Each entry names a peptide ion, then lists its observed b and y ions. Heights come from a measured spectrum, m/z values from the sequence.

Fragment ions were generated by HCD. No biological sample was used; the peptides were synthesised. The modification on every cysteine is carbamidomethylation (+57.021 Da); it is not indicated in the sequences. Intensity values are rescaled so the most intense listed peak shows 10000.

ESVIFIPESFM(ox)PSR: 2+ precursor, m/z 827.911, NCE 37
[
175.119|2222 [y1]
217.082|2222 [b2]
316.150|7036 [b3]
359.204|2964 [y3]
429.234|3704 [b4]
483.721|1111 [y8²⁺]
576.303|370 [b5]
740.340|1482 [y6]
869.382|370 [y7]
966.435|10000 [y8]
1079.519|1852 [y9]
1226.587|1482 [y10]
]

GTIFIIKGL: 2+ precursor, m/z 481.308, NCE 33
[
132.102|300 [y1]
159.076|1300 [b2]
189.123|1100 [y2]
272.160|900 [b3]
272.197|300 [y5²⁺]
317.218|10000 [y3]
345.731|500 [y6²⁺]
419.229|600 [b4]
430.302|4700 [y4]
532.313|300 [b5]
543.386|4600 [y5]
690.455|6299 [y6]
803.539|500 [y7]
]

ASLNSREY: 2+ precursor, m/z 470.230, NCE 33
[
159.076|1400 [b2]
182.081|700 [y1]
315.172|200 [b6²⁺]
391.196|400 [y6²⁺]
467.225|500 [y3]
554.257|3301 [y4]
629.337|200 [b6]
668.300|10000 [y5]
758.379|200 [b7]
781.384|4199 [y6]
868.416|2000 [y7]
]

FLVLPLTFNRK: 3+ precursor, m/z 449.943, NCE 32
[
147.113|1000 [y1]
261.160|2200 [b2]
333.190|100 [y5²⁺]
360.228|700 [b3]
389.732|500 [y6²⁺]
417.257|1200 [y3]
438.259|10000 [y7²⁺]
473.312|400 [b4]
494.801|2100 [y8²⁺]
544.335|500 [y9²⁺]
564.325|3301 [y4]
665.373|5498 [y5]
778.457|2400 [y6]
875.510|7700 [y7]
988.594|800 [y8]
]

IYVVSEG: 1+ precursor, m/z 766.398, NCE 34
[
205.082|600 [y2]
277.155|10000 [b2]
292.114|1400 [y3]
376.223|7598 [b3]
391.182|700 [y4]
475.292|600 [b4]
490.251|200 [y5]
562.324|200 [b5]
]

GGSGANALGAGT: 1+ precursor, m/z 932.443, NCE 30
[
330.141|3872 [b5]
418.230|2581 [y5]
444.184|2419 [b6]
515.221|10000 [b7]
628.305|5000 [b8]
685.326|3064 [b9]
756.363|4033 [b10]
813.385|2097 [b11]
]

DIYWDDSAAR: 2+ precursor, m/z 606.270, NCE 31
[
175.119|900 [y1]
229.118|3101 [b2]
246.156|300 [y2]
317.193|300 [y3]
392.182|800 [b3]
404.225|2500 [y4]
492.215|700 [y8²⁺]
519.252|3101 [y5]
634.279|9702 [y6]
820.358|10000 [y7]
983.422|6499 [y8]
]

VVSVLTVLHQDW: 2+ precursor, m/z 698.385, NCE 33
[
199.144|10000 [b2]
205.097|1899 [y1]
286.176|5400 [b3]
320.124|600 [y2]
385.245|1000 [b4]
448.183|1500 [y3]
498.329|400 [b5]
506.267|200 [y8²⁺]
585.242|8301 [y4]
599.376|200 [b6]
698.326|4500 [y5]
797.394|2000 [y6]
898.442|5000 [y7]
1011.526|4900 [y8]
1076.646|100 [b10]
1110.594|1100 [y9]
1191.673|500 [b11]
1197.626|5698 [y10]
1296.695|400 [y11]
]